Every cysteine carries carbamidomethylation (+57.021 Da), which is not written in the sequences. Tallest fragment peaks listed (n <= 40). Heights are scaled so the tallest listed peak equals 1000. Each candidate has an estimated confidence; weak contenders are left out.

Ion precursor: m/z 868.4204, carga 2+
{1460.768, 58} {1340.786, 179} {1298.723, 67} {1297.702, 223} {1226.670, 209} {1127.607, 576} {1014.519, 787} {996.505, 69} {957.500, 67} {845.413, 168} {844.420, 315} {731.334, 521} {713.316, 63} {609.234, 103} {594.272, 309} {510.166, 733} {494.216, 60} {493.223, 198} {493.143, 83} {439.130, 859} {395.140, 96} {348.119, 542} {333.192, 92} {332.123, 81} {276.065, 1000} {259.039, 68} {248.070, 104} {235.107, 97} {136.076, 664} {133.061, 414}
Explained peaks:
ion	m/z
y2+	333.19
y3+	493.22
y4+	594.27
y5+	731.33
y6+	844.42
y7+	957.50
y8+	1014.52
y9+	1127.61
y10+	1226.67
y11+	1297.70
y12+	1460.77
b2+	276.07
b3+	439.13
b4+	510.17
b5+	609.23
y5-H2O+	713.32
y8-H2O+	996.51
a2+	248.07
internal YA	235.11
internal CYA	395.14
Imm-Y	136.08
Best candidate: DCYAVLGIIHTCWK
Confidence in the match: 0.99
Also possible: none found
Chemical formula: C78H118N20O21S2; Theoretical neutral mass: 1734.8222 Da; Precursor mass error: +2.3 ppm; Cleavages seen: 11 of 13; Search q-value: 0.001; Protein match: GTP pyrophosphokinase (relA, O54408); Observed mass: 1734.826 Da; Order not shown by the fragments: D1-C2, W13-K14

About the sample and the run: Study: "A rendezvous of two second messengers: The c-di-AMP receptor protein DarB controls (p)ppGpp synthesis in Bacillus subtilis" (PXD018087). Sample origin: Bacillus subtilis subsp. subtilis str. 168. Conditions of this sample: strain: 168; material: affinity pull-down eluate; extract: SDS-PAGE gel band, in-gel trypsin digest. The proteins were cleaved with trypsin. Fragmentation used: HCD.